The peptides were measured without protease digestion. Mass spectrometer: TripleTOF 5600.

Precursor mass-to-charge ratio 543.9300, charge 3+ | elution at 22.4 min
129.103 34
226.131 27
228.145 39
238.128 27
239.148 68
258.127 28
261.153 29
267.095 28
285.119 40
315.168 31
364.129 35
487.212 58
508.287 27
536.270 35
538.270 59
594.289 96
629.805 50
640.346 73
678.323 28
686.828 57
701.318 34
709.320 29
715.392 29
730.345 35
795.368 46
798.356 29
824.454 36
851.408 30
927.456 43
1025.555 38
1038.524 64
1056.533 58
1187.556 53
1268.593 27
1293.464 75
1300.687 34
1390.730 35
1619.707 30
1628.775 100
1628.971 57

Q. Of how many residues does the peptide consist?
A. It has 15 residues.

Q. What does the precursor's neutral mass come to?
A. 1628.768 Da, where the mass equals 3 times (m/z − 1.00728).

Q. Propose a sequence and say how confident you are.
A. SGLNAMECALHLEKN (confident, 99%)

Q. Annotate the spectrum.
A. y2 (261.153); y5 (640.346); y7 (824.454); y8 (927.456); y9 (1056.533); y10 (1187.556); y10(2+) (594.289); y11(2+) (629.805); y12(2+) (686.828); y9-18 (1038.524); y12-17(2+) (678.323)

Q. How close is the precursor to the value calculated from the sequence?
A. The error is +1.9 ppm relative to the theoretical m/z of 543.9290.

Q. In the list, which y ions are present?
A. y2, y5, y7, y8, y9, y10, y11 and y12.